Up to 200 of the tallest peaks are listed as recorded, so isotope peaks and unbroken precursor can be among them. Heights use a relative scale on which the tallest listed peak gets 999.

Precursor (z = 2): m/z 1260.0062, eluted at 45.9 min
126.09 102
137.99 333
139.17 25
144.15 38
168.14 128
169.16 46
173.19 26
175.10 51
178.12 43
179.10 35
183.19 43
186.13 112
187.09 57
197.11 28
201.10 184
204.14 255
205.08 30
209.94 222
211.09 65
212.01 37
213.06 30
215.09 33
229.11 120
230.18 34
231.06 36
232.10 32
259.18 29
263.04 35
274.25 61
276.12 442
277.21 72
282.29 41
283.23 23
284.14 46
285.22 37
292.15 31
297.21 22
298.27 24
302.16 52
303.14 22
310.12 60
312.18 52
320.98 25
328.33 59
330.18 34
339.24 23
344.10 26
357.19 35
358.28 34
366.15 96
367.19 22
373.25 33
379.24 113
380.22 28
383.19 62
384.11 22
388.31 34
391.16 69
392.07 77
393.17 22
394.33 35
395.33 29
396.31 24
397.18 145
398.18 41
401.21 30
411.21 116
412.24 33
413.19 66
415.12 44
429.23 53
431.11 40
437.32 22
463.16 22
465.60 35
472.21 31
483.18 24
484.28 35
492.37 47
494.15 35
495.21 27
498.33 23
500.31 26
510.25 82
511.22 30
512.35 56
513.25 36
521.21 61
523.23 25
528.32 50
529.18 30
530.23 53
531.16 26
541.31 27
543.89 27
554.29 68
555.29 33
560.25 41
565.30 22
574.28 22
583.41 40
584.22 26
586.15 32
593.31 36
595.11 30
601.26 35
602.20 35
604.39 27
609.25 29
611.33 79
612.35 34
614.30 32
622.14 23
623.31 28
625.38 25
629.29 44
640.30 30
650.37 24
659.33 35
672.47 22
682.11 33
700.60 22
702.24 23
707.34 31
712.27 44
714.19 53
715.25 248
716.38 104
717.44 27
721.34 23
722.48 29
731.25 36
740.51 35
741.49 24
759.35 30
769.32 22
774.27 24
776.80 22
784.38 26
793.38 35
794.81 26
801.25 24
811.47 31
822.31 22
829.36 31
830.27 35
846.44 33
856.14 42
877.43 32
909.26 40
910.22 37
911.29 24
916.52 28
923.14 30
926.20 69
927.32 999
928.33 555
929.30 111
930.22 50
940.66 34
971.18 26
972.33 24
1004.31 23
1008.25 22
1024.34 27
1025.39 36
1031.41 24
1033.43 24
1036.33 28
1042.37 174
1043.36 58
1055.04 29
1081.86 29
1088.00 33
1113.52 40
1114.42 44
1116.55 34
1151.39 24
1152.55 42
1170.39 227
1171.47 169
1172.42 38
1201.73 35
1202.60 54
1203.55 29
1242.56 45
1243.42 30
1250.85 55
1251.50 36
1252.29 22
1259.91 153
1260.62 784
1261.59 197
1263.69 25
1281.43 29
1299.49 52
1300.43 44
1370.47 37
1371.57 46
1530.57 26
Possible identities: no reliable match
Observed mass: 2517.998 Da

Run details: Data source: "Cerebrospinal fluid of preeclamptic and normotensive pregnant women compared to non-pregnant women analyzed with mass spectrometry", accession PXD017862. The sample comes from Homo sapiens. Recorded for this sample: material: cerebrospinal fluid. For digestion, trypsin was used. Spectra were recorded on Orbitrap Fusion Lumos using HCD fragmentation. Fragment m/z values are accurate only to about 0.5.